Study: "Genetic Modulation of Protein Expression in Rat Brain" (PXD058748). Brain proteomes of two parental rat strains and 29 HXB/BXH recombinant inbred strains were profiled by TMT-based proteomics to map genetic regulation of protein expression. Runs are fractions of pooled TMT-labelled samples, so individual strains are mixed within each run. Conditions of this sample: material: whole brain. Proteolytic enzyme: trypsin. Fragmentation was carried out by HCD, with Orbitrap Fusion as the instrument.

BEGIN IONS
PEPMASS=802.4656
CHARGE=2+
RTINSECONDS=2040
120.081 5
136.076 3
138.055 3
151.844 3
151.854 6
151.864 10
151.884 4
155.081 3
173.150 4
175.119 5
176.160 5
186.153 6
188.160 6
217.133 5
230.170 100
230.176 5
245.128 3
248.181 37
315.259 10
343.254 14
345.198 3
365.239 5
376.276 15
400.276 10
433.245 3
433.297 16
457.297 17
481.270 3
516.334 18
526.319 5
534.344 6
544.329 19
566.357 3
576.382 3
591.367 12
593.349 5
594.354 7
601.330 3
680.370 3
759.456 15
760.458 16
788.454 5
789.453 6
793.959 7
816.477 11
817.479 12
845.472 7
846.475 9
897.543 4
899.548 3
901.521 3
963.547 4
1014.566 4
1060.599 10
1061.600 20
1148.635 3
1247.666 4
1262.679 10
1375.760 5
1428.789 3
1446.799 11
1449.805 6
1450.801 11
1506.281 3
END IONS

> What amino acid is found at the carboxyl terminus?
Lysine (K).

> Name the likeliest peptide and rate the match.
[TMT6plex]-LGGSPFGPAGTGK[TMT6plex]
P(correct): 0.99

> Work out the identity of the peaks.
120.081 imm F, 230.170 intact tag, 315.259 a1, 343.254 b1, 376.276 y1, 400.276 b2, 433.297 y2, 457.297 b3, 516.334 y3-H2O, 526.319 b4-H2O, 534.344 y3, 544.329 b4, 591.367 y4, 759.456 y6, 760.458 a6, 788.454 b6, 816.477 y7, 817.479 a7, 845.472 b7, 963.547 y8, 1060.599 y9